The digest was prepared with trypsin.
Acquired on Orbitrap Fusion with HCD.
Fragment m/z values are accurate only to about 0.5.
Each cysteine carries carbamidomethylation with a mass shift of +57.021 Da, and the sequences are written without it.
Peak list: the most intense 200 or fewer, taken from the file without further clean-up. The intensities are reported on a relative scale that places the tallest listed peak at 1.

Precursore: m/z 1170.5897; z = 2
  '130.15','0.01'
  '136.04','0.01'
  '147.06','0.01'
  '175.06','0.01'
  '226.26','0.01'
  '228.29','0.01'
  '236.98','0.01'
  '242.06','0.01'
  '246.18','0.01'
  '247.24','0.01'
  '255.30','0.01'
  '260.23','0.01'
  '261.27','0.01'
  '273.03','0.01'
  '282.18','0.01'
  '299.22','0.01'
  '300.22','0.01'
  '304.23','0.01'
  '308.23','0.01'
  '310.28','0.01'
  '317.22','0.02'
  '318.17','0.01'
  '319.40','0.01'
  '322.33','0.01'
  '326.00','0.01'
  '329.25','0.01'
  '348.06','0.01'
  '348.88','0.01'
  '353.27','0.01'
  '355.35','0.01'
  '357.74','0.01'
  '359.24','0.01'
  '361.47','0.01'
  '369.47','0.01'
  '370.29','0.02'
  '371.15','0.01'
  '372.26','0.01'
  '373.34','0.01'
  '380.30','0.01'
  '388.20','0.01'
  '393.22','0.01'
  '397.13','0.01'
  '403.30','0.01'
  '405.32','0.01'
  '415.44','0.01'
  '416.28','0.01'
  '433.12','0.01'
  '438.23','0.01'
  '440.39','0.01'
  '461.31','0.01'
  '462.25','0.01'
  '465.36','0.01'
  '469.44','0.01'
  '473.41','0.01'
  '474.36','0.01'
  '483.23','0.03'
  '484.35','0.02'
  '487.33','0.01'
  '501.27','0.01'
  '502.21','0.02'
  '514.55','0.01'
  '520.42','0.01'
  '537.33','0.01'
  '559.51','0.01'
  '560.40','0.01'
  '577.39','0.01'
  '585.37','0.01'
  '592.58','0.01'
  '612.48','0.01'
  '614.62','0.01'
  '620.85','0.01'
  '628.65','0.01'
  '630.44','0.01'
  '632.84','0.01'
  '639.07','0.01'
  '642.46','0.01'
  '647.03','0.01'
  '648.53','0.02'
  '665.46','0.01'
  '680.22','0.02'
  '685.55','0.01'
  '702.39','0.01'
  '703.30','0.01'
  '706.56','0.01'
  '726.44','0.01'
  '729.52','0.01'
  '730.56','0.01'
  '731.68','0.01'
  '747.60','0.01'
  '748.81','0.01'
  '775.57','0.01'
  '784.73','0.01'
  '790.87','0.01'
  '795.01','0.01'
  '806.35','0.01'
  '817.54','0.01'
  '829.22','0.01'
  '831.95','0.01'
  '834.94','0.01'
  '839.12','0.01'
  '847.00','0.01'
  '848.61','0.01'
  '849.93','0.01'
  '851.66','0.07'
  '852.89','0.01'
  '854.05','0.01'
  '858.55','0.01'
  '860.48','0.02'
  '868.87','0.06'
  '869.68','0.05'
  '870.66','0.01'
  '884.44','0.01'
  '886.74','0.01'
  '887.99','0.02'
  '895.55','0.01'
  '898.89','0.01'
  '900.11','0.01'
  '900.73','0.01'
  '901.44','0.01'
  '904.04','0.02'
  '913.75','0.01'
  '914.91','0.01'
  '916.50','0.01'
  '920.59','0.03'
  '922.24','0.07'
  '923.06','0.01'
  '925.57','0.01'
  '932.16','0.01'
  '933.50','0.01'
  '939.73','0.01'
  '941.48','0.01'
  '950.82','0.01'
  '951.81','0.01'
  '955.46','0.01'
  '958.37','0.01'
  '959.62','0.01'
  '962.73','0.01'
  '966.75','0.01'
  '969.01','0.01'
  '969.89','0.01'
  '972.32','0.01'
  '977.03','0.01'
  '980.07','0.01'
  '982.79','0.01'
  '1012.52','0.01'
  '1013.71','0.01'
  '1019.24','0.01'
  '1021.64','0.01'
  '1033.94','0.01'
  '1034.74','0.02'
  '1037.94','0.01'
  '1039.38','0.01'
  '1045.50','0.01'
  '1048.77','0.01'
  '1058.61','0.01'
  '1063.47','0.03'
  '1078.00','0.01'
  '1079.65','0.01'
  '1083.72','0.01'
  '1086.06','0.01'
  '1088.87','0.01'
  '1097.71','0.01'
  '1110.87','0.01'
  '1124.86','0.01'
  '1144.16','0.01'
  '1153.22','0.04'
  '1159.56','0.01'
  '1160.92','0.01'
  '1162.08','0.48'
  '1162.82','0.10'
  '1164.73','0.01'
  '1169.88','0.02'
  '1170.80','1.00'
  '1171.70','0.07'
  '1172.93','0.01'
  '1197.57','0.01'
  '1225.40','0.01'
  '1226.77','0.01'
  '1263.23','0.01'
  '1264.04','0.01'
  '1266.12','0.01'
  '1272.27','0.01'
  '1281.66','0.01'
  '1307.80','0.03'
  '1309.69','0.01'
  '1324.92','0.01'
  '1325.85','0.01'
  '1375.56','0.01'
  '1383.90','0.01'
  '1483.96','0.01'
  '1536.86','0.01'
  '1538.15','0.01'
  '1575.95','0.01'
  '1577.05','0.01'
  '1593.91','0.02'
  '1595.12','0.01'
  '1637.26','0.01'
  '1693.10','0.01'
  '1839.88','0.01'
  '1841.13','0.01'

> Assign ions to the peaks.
[(147.06, "y1+ +K"), (246.18, "y2+ +V"), (1034.74, "y9+"), (1307.80, "y12+ +MAA"), (1536.86, "y15+ +GGD"), (1593.91, "y16+ +G"), (847.00, "y17++ +V"), (1839.88, "y18+ +F"), (920.59, "y18++"), (388.20, "b4+"), (648.53, "b6+ +IF"), (747.60, "b7+ +V"), (130.15, "y1-NH3+"), (370.29, "b4-H2O+"), (483.23, "b5-H2O+"), (630.44, "b6-H2O+"), (730.56, "b7-NH3+"), (473.41, "a5+"), (731.68, "b7-NH3+ isotope")]

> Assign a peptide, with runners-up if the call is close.
- QSTAIFVGGGDMAAGERVFEAVK, probability 0.99